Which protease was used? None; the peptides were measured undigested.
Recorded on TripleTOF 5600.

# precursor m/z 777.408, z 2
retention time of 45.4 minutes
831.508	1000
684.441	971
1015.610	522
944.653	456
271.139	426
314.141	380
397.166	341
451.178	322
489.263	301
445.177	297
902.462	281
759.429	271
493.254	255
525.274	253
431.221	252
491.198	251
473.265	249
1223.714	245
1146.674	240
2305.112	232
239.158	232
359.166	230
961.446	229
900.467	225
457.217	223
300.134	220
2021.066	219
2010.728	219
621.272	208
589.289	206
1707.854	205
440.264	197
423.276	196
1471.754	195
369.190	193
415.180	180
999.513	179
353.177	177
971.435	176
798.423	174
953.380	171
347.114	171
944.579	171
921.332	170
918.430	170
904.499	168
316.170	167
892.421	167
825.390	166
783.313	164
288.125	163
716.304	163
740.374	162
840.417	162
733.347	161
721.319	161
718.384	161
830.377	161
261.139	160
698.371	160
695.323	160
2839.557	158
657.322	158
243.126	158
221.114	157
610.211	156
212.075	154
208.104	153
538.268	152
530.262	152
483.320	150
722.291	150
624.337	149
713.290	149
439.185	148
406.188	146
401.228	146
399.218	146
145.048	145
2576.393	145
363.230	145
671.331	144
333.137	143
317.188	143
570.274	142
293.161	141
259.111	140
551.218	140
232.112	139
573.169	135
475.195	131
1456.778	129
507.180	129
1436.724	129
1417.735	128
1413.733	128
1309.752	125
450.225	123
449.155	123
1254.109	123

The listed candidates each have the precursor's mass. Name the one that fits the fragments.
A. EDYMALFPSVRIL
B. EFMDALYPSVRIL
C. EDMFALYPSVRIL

Answer: A
Ion matches (b and y): 7 for A, 2 for B and 2 for C.

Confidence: 99%
Interpreted peaks: 684.441 y6+; 831.508 y7+; 944.579 y8+; 1015.610 y9+; 1146.674 y10+; 1309.752 y11+; 610.211 b5+; 483.320 y4-NH3+